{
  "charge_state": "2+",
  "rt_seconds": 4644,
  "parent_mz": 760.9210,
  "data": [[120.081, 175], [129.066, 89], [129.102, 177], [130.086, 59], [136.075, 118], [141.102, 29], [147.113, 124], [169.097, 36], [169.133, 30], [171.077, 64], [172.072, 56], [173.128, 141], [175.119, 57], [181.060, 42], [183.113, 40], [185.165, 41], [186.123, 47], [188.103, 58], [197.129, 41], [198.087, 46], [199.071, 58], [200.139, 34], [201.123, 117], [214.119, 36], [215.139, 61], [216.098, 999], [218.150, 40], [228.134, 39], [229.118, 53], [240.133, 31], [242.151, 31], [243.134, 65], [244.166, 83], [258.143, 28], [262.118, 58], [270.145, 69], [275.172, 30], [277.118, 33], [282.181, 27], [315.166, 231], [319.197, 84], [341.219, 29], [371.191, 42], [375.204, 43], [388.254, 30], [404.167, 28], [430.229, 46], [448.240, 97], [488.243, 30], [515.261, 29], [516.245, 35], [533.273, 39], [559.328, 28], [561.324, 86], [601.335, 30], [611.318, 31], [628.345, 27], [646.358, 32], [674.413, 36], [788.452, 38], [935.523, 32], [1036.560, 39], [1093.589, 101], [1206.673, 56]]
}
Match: TNVLGTFNLLETAK, 0.99
Precursor mass error: +1.9 ppm; Explained intensity: 67%; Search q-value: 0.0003; Neutral mass: 1519.827 Da; Residues whose order the peaks leave open: T1-N2
Matched peaks: immonium F at 120.08; y1-H2O at 129.10; y1-NH3 at 130.09; y1 at 147.11; int. NV-CO at 186.12; a2 at 188.10; b2-H2O at 198.09; b2-NH3 at 199.07; y2-H2O at 200.14; y2-NH3 at 201.12; int. NV at 214.12; int. LE-CO at 215.14; b2 at 216.10; y2 at 218.15; int. NL at 228.13; int. LE at 243.13; int. FN at 262.12; b3 at 315.17; y3 at 319.20; int. NLL at 341.22; int. FNL at 375.20; y4-H2O at 430.23; y4 at 448.24; y5 at 561.32; y6 at 674.41; y7 at 788.45; y8 at 935.52; y9 at 1036.56; y10 at 1093.59; y11 at 1206.67

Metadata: The origin of the sample is Treponema denticola ATCC 35405. Recorded for this sample: strain: ATCC 35405. The proteins underwent trypsin digestion. The mass spectrometer used for acquisition was Q Exactive.